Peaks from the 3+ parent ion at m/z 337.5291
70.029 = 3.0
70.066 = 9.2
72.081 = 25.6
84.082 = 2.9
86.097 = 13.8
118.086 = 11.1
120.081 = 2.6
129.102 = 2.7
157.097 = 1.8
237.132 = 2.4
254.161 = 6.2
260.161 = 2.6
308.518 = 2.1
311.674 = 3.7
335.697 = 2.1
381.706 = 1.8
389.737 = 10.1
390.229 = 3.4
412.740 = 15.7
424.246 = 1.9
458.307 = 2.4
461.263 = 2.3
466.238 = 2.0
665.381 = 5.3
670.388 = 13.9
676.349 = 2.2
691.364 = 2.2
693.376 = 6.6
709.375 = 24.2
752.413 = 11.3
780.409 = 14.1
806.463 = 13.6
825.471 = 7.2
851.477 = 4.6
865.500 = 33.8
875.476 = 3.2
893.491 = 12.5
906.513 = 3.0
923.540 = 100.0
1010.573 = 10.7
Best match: SPRPDRALV
Certainty: confident
Molecular formula: C43H75N15O13 | Calculated mass: 1009.5669 Da | Mass error: -1.4 ppm | Intensity explained: 78% | Bond coverage: 6 of 8 | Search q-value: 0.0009 | Protein match: Protein mono-ADP-ribosyltransferase PARP10 (PARP10, Q53GL7) | Residues: 128-136 | Species: Homo sapiens | Precursor neutral mass: 1009.565 Da | Order taken from the database: P2-R3, P4-D5
Ion assignments:
imm P 70.066
imm V 72.081
imm L/I 86.097
y1 118.086
a2 157.097
PR internal 254.161
y8³⁺ 308.518
y6²⁺ 335.697
b7-H2O²⁺ 381.706
y4 458.307
PRPD internal 466.238
y6 670.388
b6-H2O 691.364
PRPDRA internal 693.376
b6 709.375
a7 752.413
b7 780.409
a8 865.500
b8-H2O 875.476
b8 893.491
y8-NH3 906.513
y8 923.540
parent 1010.573

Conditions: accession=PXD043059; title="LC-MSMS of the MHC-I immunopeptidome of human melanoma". Organism: Homo sapiens. Sample conditions: extract: MHC class I immunoprecipitated peptides. The peptides under study were measured in the absence of a protease digestion step. The measurements were made on orbitrap.